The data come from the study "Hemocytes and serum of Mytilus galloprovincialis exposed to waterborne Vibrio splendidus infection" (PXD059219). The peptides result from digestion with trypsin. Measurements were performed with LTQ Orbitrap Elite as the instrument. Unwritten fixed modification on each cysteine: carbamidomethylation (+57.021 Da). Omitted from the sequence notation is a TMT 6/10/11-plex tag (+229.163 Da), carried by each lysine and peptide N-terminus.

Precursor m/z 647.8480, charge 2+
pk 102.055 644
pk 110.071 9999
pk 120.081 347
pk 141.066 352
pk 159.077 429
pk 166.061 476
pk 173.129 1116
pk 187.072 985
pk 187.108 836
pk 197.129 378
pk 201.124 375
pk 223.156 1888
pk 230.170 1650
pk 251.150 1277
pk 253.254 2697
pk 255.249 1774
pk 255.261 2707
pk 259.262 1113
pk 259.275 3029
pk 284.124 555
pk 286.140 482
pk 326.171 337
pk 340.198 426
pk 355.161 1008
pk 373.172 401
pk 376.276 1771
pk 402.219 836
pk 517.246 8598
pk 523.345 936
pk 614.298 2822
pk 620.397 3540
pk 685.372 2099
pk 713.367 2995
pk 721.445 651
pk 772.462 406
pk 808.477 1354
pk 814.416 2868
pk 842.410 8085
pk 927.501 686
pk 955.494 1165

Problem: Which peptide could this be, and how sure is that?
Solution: GDDPVEIHIA
Match probability: 99%

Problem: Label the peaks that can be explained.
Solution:
E immonium 102.055
H immonium 110.071
int. PV 197.129
int. IH-CO 223.156
tag ion 230.170
int. IH 251.150
int. PVE 326.171
y3 340.198
b2 402.219
b3 517.246
b4 614.298
a5 685.372
b5 713.367
a6 814.416
b6 842.410
a7 927.501
b7 955.494